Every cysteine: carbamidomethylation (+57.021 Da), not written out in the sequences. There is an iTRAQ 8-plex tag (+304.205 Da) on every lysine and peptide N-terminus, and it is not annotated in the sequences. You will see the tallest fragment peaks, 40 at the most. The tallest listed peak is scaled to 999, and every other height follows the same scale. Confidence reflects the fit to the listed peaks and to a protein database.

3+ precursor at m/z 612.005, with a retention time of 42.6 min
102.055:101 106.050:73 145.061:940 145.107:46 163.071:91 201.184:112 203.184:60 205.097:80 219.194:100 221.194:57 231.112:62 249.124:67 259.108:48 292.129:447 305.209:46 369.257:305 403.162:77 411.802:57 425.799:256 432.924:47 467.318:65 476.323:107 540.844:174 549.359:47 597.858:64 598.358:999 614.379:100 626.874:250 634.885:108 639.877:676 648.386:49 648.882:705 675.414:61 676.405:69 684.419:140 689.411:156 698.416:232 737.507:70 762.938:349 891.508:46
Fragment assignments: y1 106.050, y2 163.071, b1 737.507, b1(2+) 369.257, b2(2+) 425.799, b3(2+) 476.323, b4(2+) 540.844, b5(2+) 598.358, b6(2+) 648.882, b7(2+) 698.416, b8(2+) 762.938, y2-H2O 145.061, y3-H2O 292.129, b3-H2O(2+) 467.318, b6-H2O(2+) 639.877, b7-H2O(2+) 689.411, internal-FG 205.097, imm. E 102.055, intact tag 305.209
Peptide matches:
1. KITEDTVEFGS (high)
Mods: only the fixed ones
Monoisotopic mass: 1832.9981 Da
Explained intensity: 78%
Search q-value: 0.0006
Protein match: ATP-binding cassette sub-family D member 3 (Abcd3, P16970)
Observed mass: 1832.993 Da

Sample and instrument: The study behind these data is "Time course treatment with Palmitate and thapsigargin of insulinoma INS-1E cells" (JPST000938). Species: Rattus rattus. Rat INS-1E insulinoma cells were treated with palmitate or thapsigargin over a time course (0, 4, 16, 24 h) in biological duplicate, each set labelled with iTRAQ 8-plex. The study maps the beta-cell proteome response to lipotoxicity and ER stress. Sample details: material: INS-1E insulinoma cells; strain: INS-1E. Digested with trypsin. Run on LTQ Orbitrap Velos, fragmented with HCD.